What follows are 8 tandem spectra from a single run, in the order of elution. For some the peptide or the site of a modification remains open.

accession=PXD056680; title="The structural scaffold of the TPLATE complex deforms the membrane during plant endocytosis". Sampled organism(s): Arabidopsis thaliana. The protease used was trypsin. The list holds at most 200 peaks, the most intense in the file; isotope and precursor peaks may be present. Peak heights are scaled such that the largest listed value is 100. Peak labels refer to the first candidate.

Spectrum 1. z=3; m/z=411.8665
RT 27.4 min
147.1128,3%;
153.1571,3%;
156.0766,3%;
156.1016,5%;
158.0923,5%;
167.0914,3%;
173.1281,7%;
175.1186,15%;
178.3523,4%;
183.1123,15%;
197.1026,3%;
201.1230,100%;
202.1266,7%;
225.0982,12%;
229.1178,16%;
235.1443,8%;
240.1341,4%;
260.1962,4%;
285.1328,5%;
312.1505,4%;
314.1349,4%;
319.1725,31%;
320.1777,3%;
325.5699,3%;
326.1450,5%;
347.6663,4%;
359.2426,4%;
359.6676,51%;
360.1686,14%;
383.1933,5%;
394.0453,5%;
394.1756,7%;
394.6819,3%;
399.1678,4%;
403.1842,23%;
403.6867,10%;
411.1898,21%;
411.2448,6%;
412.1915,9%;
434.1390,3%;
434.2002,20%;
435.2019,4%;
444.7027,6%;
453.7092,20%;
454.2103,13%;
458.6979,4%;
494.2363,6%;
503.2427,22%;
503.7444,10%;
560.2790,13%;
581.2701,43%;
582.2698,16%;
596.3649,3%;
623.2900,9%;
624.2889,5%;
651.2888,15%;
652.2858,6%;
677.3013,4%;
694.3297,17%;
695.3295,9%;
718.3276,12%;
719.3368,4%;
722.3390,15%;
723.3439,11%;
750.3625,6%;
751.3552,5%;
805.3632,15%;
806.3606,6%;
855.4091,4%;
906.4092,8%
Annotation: 175.1186 is y1 +R | 319.1725 is y3 +SG | 434.2002 is y4 +D | 581.2701 is y5 +F | 718.3276 is y6 +H | 359.6676 is y6++ | 805.3632 is y7 +S | 403.1842 is y7++ | 906.4092 is y8 +T | 453.7092 is y8++ | 503.2427 is y9++ +V | 229.1178 is b2 +DL | 158.0923 is y1-NH3 | 394.1756 is y7-H2O++ | 444.7027 is y8-H2O++ | 494.2363 is y9-H2O++ | 201.1230 is a2 | 197.1026 is int. SH-CO | 225.0982 is int. SH | 285.1328 is int. HF | 326.1450 is int. TSH | 202.1266 is a2 isotope | 320.1777 is y3 isotope | 360.1686 is y6++ isotope | 403.6867 is y7++ isotope | 435.2019 is y4 isotope | 454.2103 is y8++ isotope | 503.7444 is y9++ isotope | 582.2698 is y5 isotope | 719.3368 is y6 isotope | 806.3606 is y7 isotope
Possible identities:
1. DLVTSHFDSGR (secure)
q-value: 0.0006

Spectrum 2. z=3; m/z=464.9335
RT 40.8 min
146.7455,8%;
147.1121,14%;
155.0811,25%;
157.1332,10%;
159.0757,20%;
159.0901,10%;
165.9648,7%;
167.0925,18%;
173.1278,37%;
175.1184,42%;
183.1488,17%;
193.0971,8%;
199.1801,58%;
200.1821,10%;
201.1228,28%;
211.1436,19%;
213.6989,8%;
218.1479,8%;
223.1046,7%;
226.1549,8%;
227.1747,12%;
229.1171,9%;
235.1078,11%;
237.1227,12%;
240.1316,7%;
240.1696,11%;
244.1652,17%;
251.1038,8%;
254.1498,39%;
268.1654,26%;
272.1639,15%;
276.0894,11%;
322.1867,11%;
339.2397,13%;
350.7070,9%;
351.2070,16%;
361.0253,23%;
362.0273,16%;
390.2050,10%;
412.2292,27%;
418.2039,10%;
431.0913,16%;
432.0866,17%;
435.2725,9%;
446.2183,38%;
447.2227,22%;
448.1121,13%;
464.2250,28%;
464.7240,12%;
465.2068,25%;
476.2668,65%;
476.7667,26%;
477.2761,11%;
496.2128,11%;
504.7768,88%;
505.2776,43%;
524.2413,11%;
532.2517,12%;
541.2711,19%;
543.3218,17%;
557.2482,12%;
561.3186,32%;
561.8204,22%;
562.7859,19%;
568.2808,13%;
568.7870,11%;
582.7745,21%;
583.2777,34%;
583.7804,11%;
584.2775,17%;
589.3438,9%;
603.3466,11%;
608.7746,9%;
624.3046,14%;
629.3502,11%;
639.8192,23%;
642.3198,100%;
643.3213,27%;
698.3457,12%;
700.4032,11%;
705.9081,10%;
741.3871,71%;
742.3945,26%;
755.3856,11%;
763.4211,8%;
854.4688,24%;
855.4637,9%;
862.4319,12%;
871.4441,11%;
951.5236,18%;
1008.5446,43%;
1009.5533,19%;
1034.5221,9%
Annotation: 147.1121 is y1 +K | 218.1479 is y2 +A | 412.2292 is y3 +H[Carbamidomethyl] | 541.2711 is y4 +E | 642.3198 is y5 +T | 741.3871 is y6 +V | 854.4688 is y7 +L | 951.5236 is y8 +P | 476.2668 is y8++ | 1008.5446 is y9 +G | 504.7768 is y9++ | 561.3186 is y10++ +I | 159.0757 is b2 +AS | 201.1228 is y2-NH3 | 524.2413 is y4-NH3 | 624.3046 is y5-H2O | 254.1498 is b3-H2O | 244.1652 is a3 | 155.0811 is int. GP | 183.1488 is int. PL-CO | 199.1801 is int. II-CO | 211.1436 is int. PL | 227.1747 is int. II | 268.1654 is int. IGP | 496.2128 is int. TEH[Carbamidomethyl]A | 200.1821 is int. II-CO isotope | 476.7667 is y8++ isotope | 505.2776 is y9++ isotope | 561.8204 is y10++ isotope | 643.3213 is y5 isotope | 742.3945 is y6 isotope | 1009.5533 is y9 isotope
Possible identities:
1. ASIIGPLVTEH[Carbamidomethyl]AK (probable)
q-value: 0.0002

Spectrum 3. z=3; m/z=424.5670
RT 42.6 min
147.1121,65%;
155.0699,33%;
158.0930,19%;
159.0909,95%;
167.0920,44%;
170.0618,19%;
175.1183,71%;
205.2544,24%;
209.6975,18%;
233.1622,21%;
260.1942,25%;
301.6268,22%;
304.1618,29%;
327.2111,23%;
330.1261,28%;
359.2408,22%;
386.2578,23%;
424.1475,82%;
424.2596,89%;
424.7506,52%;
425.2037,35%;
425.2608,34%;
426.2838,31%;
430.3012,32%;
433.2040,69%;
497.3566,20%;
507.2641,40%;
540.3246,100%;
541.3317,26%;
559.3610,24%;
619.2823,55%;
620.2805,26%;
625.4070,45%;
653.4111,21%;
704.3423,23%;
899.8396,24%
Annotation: 175.1183 is y1 +R | 304.1618 is y2 +E | 433.2040 is y3 +E | 619.2823 is y4 +W | 327.2111 is b2 +[Carbamidomethyl]-RL | 426.2838 is b3 +V | 540.3246 is b4 +N | 653.4111 is b5 +I | 158.0930 is y1-NH3 | 301.6268 is y4-NH3++ | 159.0909 is imm(W) | 541.3317 is b4 isotope | 620.2805 is y4 isotope
Possible identities:
1. [Carbamidomethyl]-RLVNIWEER (favoured)

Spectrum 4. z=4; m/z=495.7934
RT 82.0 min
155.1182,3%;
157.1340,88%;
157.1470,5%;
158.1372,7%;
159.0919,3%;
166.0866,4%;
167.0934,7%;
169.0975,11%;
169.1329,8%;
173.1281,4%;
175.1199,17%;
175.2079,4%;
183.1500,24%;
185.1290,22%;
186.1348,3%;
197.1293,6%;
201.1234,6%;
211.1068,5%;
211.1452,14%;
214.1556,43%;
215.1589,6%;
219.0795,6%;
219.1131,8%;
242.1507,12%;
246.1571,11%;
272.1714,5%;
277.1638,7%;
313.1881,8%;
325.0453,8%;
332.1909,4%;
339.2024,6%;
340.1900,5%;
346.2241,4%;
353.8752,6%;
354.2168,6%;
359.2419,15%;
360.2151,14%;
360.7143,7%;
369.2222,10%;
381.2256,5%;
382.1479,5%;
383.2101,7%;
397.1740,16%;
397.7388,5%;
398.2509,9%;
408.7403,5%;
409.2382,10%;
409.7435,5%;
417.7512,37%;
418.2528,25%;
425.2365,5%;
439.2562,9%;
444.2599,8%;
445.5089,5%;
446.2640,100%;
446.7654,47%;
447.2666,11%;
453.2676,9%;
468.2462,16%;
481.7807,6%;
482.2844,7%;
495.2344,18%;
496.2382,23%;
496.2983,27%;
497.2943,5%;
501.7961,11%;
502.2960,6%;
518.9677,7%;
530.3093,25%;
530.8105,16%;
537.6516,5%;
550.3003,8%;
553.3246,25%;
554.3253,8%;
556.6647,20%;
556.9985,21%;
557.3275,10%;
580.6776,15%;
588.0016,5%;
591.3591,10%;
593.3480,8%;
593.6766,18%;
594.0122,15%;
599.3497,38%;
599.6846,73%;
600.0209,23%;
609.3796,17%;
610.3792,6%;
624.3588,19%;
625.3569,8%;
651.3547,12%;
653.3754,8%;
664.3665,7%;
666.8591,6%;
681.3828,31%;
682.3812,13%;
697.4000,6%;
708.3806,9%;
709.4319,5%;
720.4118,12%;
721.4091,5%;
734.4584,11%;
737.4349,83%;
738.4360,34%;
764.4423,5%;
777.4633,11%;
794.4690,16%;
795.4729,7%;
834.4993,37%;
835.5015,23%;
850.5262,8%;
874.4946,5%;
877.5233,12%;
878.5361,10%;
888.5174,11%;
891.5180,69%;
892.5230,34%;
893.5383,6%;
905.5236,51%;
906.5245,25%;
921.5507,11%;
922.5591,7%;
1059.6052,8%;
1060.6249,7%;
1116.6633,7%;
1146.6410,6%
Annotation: 175.1199 is y1 +R | 246.1571 is y2 +A | 359.2419 is y3 +L | 553.3246 is y4 +H[Carbamidomethyl] | 277.1638 is y4++ | 681.3828 is y5 +Q | 794.4690 is y6 +I | 397.7388 is y6++ | 891.5180 is y7 +P | 446.2640 is y7++ | 481.7807 is y8++ +A | 1059.6052 is y9 +P | 530.3093 is y9++ | 353.8752 is y9+++ | 518.9677 is y13+++ | 834.4993 is y14++ +L | 556.6647 is y14+++ | 417.7512 is y14++++ | 599.3497 is y15+++ +Q | 185.1290 is b2 +AI | 313.1881 is b3 +Q | 921.5507 is b8 | 874.4946 is y7-NH3 | 157.1340 is a2 | 169.0975 is int. PA | 183.1500 is int. PL-CO | 211.1452 is int. PL | 214.1556 is int. IQ-CO | 242.1507 is int. IQ | 339.2024 is int. PIQ | 340.1900 is int. PLE | 398.2509 is int. QLR | 158.1372 is a2 isotope | 215.1589 is int. IQ-CO isotope | 446.7654 is y7++ isotope | 447.2666 is y7++ 2nd isotope | 530.8105 is y9++ isotope | 554.3253 is y4 isotope | 556.9985 is y14+++ isotope | 557.3275 is y14+++ 2nd isotope | 599.6846 is y15+++ isotope | 600.0209 is y15+++ 2nd isotope | 682.3812 is y5 isotope | 795.4729 is y6 isotope | 892.5230 is y7 isotope | 922.5591 is b8 isotope
Possible identities:
1. AIQLRPLEPAPIQH[Carbamidomethyl]LAR (probable)
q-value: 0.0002

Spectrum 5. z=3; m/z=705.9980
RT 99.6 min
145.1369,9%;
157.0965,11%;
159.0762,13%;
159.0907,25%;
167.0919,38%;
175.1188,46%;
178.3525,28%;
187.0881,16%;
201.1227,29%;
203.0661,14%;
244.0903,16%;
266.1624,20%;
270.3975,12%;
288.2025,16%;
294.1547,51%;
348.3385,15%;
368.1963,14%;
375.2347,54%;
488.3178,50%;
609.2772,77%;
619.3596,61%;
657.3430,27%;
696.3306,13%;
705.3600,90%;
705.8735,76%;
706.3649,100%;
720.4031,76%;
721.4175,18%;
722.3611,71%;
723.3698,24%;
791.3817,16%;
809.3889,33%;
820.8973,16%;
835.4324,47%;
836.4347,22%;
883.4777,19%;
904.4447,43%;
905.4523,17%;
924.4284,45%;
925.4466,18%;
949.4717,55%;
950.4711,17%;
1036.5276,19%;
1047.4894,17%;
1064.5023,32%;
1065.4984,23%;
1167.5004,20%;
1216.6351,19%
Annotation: 175.1188 is y1 +R | 288.2025 is y2 +L | 375.2347 is y3 +S | 488.3178 is y4 +L | 619.3596 is y5 +M | 720.4031 is y6 +T | 835.4324 is y7 +D | 949.4717 is y8 +N | 1064.5023 is y9 +D | 294.1547 is b2 +H[Carbamidomethyl]V | 609.2772 is b4 +WE | 722.3611 is b5 +L | 809.3889 is b6 +S | 1167.5004 is b9 +DQD | 791.3817 is b6-H2O | 167.0919 is a1 | 266.1624 is a2 | 201.1227 is int. LS | 203.0661 is int. SD | 244.0903 is int. DQ | 159.0907 is imm(W) | 723.3698 is b5 isotope | 836.4347 is y7 isotope | 950.4711 is y8 isotope | 1065.4984 is y9 isotope
Possible identities:
1. H[Carbamidomethyl]VWELSDQDNDTMLSLR (uncertain)
2. [Carbamidomethyl]-HVWELSDQDNDTMLSLR (outside chance)
Positional isomers that this scan does not fully resolve.

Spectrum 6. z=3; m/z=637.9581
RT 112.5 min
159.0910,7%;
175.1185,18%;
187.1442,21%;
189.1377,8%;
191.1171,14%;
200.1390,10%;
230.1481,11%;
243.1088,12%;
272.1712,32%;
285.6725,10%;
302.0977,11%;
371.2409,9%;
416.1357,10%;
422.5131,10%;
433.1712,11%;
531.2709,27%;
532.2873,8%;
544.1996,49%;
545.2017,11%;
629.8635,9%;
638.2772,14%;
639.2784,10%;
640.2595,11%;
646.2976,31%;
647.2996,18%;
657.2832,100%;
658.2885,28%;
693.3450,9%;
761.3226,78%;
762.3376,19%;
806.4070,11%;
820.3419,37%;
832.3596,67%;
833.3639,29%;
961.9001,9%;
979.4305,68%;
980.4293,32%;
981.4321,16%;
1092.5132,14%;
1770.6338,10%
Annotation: 175.1185 is y1 +R | 272.1712 is y2 +P | 371.2409 is y3 +V | 531.2709 is y4 +C[Carbamidomethyl] | 646.2976 is y5 +D | 761.3226 is y6 +D | 832.3596 is y7 +A | 979.4305 is y8 +F | 1092.5132 is y9 +I | 302.0977 is b2 +[Carbamidomethyl]-DE | 544.1996 is b4 +NQ | 657.2832 is b5 +L | 820.3419 is b6 +Y | 640.2595 is b5-NH3 | 243.1088 is int. NQ | 545.2017 is b4 isotope | 647.2996 is y5 isotope | 658.2885 is b5 isotope | 833.3639 is y7 isotope | 980.4293 is y8 isotope | 981.4321 is y8 2nd isotope
Possible identities:
1. [Carbamidomethyl]-DENQLYIFADDC[Carbamidomethyl]VPR (uncertain)
2. DE[Carbamidomethyl]NQLYIFADDC[Carbamidomethyl]VPR (outside chance)
3. D[Carbamidomethyl]ENQLYIFADDC[Carbamidomethyl]VPR (outside chance)
Positional isomers that this scan does not fully resolve.

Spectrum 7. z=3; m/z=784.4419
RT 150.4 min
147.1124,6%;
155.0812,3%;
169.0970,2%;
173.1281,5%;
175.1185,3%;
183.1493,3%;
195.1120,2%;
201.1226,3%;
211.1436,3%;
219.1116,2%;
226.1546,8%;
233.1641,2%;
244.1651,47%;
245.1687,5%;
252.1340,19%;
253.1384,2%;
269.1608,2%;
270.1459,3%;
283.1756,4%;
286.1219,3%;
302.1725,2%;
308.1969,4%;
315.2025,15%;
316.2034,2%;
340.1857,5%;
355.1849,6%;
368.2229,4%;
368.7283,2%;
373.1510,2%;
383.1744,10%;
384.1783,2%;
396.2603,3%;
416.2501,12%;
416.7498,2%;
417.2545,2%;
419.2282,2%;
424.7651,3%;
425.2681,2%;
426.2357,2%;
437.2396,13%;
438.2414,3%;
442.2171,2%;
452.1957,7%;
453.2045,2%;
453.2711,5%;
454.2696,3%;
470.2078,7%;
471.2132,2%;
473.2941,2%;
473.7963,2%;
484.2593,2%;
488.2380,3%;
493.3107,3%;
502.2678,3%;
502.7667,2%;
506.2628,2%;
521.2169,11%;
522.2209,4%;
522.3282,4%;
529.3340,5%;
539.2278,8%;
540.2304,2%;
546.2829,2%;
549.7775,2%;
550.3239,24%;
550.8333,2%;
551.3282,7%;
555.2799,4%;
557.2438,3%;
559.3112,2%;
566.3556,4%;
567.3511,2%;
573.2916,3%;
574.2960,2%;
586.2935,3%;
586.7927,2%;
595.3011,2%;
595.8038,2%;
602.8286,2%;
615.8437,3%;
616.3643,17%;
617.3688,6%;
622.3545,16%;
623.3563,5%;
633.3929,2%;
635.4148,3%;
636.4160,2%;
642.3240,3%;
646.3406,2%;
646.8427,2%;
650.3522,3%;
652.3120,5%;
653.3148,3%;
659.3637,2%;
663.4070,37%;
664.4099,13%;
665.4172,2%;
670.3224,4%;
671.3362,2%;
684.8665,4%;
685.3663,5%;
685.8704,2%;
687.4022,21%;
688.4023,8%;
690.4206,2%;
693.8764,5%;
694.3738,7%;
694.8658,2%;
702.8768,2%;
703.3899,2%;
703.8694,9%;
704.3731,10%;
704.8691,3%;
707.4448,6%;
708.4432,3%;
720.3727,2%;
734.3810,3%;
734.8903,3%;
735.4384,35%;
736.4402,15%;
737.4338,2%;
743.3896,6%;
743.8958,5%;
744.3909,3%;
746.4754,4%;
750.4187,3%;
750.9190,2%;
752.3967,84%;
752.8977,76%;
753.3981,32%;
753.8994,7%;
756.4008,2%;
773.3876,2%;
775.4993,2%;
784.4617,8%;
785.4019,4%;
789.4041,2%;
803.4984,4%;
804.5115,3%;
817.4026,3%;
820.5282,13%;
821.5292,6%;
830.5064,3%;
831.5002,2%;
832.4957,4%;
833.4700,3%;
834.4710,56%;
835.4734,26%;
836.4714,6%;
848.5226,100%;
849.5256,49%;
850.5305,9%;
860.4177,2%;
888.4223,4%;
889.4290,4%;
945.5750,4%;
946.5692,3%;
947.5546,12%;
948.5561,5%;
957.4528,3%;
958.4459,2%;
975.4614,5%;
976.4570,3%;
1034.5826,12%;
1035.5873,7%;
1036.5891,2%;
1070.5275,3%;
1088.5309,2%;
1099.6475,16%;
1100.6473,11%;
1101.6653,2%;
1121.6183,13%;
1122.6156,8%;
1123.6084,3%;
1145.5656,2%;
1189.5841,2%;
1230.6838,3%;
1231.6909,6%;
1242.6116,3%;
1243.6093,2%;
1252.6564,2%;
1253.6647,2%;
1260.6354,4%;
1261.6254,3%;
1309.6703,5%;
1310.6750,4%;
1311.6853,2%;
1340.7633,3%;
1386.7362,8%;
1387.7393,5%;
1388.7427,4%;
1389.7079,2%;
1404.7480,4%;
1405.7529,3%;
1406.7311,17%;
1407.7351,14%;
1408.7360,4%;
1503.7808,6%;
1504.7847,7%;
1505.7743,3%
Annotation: 147.1124 is y1 +K | 244.1651 is y2 +P | 315.2025 is y3 +A | 416.2501 is y4 +T | 529.3340 is y5 +I | 616.3643 is y6 +S | 687.4022 is y7 +A | 834.4710 is y8 +F | 947.5546 is y9 +I | 1034.5826 is y10 +S | 1121.6183 is y11 +S | 1252.6564 is y12 +M | 1309.6703 is y13 +G | 1406.7311 is y14 +P | 703.8694 is y14++ | 1503.7808 is y15 +P | 752.3967 is y15++ | 283.1756 is b2 +[Carbamidomethyl]-KP | 493.3107 is b4 +PI | 622.3545 is b5 +E | 735.4384 is b6 +I | 368.2229 is b6++ | 848.5226 is b7 +L | 424.7651 is b7++ | 945.5750 is b8 +P | 473.2941 is b8++ | 1099.6475 is b10 +PG | 550.3239 is b10++ | 1230.6838 is b11 +M | 615.8437 is b11++ | 659.3637 is b12++ +S | 1404.7480 is b13 +S | 702.8768 is b13++ | 226.1546 is y2-H2O | 646.3406 is y13-H2O++ | 1389.7079 is y14-NH3 | 694.8658 is y14-H2O++ | 743.3896 is y15-H2O++ | 830.5064 is b7-H2O | 650.3522 is b12-H2O++ | 1386.7362 is b13-H2O | 693.8764 is b13-H2O++ | 750.4187 is b14-H2O++ | 707.4448 is a6 | 820.5282 is a7 | 155.0812 is int. PG | 169.0970 is int. AP | 173.1281 is int. SI-CO | 183.1493 is int. PI-CO | 195.1120 is int. PP | 201.1226 is int. SI | 211.1436 is int. PI | 219.1116 is int. FA | 252.1340 is int. PPG | 270.1459 is int. TAP | 286.1219 is int. PGM | 302.1725 is int. SIT | 308.1969 is int. PPI | 340.1857 is int. PIE | 373.1510 is int. PGMS | 383.1744 is int. PPGM | 419.2282 is int. SIFA | 437.2396 is int. PPIE | 453.2711 is int. PIEI | 470.2078 is int. PPGMS | 566.3556 is int. PIEIL | 663.4070 is int. PPIEIL | 245.1687 is y2 isotope | 253.1384 is int. PPG isotope | 316.2034 is y3 isotope | 368.7283 is b6++ isotope | 384.1783 is int. PPGM isotope | 417.2545 is y4 isotope | 425.2681 is b7++ isotope | 438.2414 is int. PPIE isotope | 471.2132 is int. PPGMS isotope | 473.7963 is b8++ isotope | 617.3688 is y6 isotope | 623.3563 is b5 isotope | 646.8427 is y13-H2O++ isotope | 664.4099 is int. PPIEIL isotope | 665.4172 is int. PPIEIL 2nd isotope | 688.4023 is y7 isotope | 694.3738 is b13-H2O++ isotope | 704.3731 is y14++ isotope | 704.8691 is y14++ 2nd isotope | 708.4432 is a6 isotope | 736.4402 is b6 isotope | 743.8958 is y15-H2O++ isotope | 744.3909 is y15-H2O++ 2nd isotope | 750.9190 is b14-H2O++ isotope | 752.8977 is y15++ isotope | 753.3981 is y15++ 2nd isotope | 753.8994 is y15++ 3rd isotope | 821.5292 is a7 isotope | 835.4734 is y8 isotope | 836.4714 is y8 2nd isotope | 849.5256 is b7 isotope | 850.5305 is b7 2nd isotope | 948.5561 is y9 isotope | 1035.5873 is y10 isotope | 1036.5891 is y10 2nd isotope | 1100.6473 is b10 isotope | 1122.6156 is y11 isotope | 1253.6647 is y12 isotope | 1310.6750 is y13 isotope | 1311.6853 is y13 2nd isotope | 1387.7393 is b13-H2O isotope | 1388.7427 is b13-H2O 2nd isotope | 1405.7529 is b13 isotope | 1407.7351 is y14 isotope | 1408.7360 is y14 2nd isotope | 1504.7847 is y15 isotope
Possible identities:
1. [Carbamidomethyl]-KPPIEILPPGMSSIFASITAPK (uncertain)
2. K[Carbamidomethyl]PPIEILPPGMSSIFASITAPK (outside chance)
Positional isomers that this scan does not fully resolve.

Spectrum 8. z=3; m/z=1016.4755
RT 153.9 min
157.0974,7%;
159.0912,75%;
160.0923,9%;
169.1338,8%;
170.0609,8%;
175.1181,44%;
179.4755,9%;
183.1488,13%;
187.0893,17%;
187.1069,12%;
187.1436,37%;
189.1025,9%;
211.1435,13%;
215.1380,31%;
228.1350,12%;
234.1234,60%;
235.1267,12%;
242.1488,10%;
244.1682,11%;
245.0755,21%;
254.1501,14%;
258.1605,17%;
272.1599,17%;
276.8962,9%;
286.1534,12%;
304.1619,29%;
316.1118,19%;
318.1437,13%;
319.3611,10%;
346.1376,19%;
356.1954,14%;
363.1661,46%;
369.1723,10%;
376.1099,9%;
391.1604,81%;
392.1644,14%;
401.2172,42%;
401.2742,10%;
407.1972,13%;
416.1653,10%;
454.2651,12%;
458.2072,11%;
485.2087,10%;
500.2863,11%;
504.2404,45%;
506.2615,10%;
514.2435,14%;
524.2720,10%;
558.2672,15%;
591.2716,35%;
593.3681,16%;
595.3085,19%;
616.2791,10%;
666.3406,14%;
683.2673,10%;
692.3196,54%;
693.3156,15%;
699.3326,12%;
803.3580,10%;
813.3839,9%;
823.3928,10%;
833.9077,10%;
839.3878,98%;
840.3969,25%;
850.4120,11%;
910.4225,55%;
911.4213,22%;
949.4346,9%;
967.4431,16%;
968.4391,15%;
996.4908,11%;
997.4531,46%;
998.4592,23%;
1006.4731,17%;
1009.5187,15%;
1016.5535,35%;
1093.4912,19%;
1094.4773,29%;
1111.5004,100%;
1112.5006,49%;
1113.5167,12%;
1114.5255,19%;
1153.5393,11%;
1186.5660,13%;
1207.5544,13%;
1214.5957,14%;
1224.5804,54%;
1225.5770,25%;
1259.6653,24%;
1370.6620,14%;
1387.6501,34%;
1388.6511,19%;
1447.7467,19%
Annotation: 175.1181 is y1 +R | 304.1619 is y2 +E | 504.2404 is y4 +AE | 591.2716 is y5 +S | 692.3196 is y6 +T | 839.3878 is y7 +F | 910.4225 is y8 +A | 997.4531 is y9 +S | 1111.5004 is y10 +N | 1224.5804 is y11 +L | 1387.6501 is y12 +Y | 215.1380 is b2 +TI | 401.2172 is b3 +W | 500.2863 is b4 +V | 286.1534 is y2-H2O | 1093.4912 is y10-H2O | 1094.4773 is y10-NH3 | 1207.5544 is y11-NH3 | 1009.5187 is b9-H2O | 187.1436 is a2 | 157.0974 is int. VG | 228.1350 is int. LN | 242.1488 is int. LQ | 245.0755 is int. DE | 316.1118 is int. DEA | 159.0912 is imm(W) | 160.0923 is imm(W) isotope | 840.3969 is y7 isotope | 911.4213 is y8 isotope | 998.4592 is y9 isotope | 1112.5006 is y10 isotope | 1225.5770 is y11 isotope | 1388.6511 is y12 isotope
Possible identities:
1. TIWVGDLQNWMDEAYLNSAFTSAEER as its M+1 isotope (probable)
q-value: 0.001